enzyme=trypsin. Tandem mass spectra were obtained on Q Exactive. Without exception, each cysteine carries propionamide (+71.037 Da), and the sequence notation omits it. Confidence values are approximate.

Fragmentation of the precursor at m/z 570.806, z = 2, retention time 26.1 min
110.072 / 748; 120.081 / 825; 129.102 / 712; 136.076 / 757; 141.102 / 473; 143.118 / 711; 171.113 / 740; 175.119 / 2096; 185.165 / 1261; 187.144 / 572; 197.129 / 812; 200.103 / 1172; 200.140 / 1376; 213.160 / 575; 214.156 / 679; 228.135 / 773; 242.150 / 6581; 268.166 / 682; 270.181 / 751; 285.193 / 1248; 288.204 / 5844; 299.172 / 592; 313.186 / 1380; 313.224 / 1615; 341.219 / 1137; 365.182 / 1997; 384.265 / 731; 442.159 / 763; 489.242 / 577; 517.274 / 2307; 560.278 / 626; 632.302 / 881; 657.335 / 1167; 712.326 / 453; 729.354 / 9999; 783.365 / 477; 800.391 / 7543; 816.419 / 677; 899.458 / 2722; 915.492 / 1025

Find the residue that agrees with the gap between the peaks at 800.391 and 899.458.
Subtraction gives 99.067, which matches the residue mass of valine (V) (99.068).

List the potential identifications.
AGLVAPDNDLR
Estimated confidence: 99%
Lower-ranked matches: none in contention

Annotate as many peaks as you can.
y6: 729.354
y7: 800.391
b3: 242.150
y2: 288.204
y8: 899.458
y4: 517.274
y1: 175.119
y6++: 365.182
a4: 313.224
int. LV-CO: 185.165
b4: 341.219
y5: 632.302
int. PDND: 442.159
int. GLV: 270.181
int. GL: 171.113
int. GL-CO: 143.118
int. VAP: 268.166
a3: 214.156
int. LV: 213.160
y7-NH3: 783.365
y6-NH3: 712.326